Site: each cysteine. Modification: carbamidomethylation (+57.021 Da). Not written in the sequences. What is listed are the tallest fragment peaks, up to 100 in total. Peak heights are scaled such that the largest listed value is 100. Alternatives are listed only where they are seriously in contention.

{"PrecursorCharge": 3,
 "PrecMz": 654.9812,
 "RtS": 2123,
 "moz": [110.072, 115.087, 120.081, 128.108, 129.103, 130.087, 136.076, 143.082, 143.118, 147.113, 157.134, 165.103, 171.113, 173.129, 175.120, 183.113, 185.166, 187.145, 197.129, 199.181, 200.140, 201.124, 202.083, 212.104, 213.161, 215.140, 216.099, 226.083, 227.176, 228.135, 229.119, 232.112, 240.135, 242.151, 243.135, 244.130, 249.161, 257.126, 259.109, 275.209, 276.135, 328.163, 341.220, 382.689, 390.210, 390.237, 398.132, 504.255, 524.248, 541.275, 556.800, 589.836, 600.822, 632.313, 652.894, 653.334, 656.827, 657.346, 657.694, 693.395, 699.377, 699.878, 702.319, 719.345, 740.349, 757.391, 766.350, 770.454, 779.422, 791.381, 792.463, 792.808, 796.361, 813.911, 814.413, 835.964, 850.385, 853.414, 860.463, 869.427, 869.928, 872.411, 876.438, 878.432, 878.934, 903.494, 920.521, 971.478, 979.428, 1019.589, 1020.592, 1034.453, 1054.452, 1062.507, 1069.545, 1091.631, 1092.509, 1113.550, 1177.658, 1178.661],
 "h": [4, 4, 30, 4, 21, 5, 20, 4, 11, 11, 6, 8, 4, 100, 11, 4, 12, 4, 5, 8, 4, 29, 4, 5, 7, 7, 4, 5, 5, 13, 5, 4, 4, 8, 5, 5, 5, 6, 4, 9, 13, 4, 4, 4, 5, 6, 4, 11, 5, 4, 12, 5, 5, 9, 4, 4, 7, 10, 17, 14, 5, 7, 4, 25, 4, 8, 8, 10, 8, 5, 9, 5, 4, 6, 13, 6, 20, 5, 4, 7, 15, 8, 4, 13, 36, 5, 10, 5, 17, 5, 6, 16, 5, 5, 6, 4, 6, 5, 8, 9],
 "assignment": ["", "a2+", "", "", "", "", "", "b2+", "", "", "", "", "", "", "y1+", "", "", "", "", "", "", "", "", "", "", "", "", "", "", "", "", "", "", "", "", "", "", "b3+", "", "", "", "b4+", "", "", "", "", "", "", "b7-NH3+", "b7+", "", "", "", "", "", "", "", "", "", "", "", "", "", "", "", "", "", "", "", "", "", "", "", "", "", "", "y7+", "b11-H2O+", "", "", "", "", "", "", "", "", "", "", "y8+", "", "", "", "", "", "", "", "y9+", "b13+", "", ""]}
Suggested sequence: AANAGGVATSALEM(+15.99)QQNASR
Estimated confidence: 90%
Modified residues: oxidation on M14
Precursor mass error: -0.4 ppm
Matched intensity: 10%
Order not shown by the fragments: G5-V7, A8-A11, M14-S19

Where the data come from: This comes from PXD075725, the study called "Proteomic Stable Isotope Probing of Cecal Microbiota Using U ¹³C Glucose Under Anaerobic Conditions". Recorded for this sample: organism: mouse cecal microbiota; treatment: 100% U-13C glucose labelling; medium: deoxygenated M9 medium with 0.3 g/L sodium thioglycolate; setting: anaerobic incubation. Peptides were generated by digestion with trypsin. Fragmentation was carried out by HCD, with Orbitrap Fusion Lumos as the instrument.